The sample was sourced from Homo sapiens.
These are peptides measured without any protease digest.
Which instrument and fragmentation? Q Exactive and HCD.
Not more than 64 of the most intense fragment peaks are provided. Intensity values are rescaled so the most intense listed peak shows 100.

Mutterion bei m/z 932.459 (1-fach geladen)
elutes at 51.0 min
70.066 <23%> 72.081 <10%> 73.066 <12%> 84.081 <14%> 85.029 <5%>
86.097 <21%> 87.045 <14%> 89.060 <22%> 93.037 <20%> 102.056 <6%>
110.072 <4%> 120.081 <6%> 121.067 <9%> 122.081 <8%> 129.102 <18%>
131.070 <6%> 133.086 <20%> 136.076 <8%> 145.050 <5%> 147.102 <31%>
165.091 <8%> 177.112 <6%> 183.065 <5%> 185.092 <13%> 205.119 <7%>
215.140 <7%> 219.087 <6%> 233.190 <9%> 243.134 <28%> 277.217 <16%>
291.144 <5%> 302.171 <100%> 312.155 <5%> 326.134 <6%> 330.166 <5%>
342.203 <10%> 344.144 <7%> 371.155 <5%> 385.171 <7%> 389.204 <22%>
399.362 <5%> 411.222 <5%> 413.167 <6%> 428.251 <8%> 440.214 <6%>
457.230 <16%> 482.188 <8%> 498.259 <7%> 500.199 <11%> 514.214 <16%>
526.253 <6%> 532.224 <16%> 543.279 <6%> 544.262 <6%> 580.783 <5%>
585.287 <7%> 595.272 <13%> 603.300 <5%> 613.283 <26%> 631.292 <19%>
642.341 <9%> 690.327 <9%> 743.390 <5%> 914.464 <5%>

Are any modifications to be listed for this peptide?
No reportable modification.

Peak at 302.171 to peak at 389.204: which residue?
Observed difference: 87.033. Matching residue: serine (S). Residue mass: 87.032.

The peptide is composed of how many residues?
Its length is 9 residues.

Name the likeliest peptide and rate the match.
IEVDSSPSV 99%

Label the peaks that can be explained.
* 70.066 = immonium P
* 72.081 = immonium V
* 86.097 = immonium L/I
* 102.056 = immonium E
* 185.092 = SP internal
* 205.119 = y2
* 215.140 = a2
* 243.134 = b2
* 302.171 = y3
* 326.134 = EVD-H2O internal
* 342.203 = b3
* 344.144 = EVD internal
* 389.204 = y4
* 457.230 = b4
* 526.253 = b5-H2O
* 544.262 = b5
* 603.300 = a6
* 613.283 = b6-H2O
* 631.292 = b6
* 690.327 = y7

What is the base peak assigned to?
m/z 302.171 is y3: the last 3 residues (PSV), charge 1+.

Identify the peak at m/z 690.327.
m/z 690.327 is labelled y7, which refers to the last 7 residues (VDSSPSV), charge 1+.

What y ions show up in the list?
y2, y3, y4 and y7.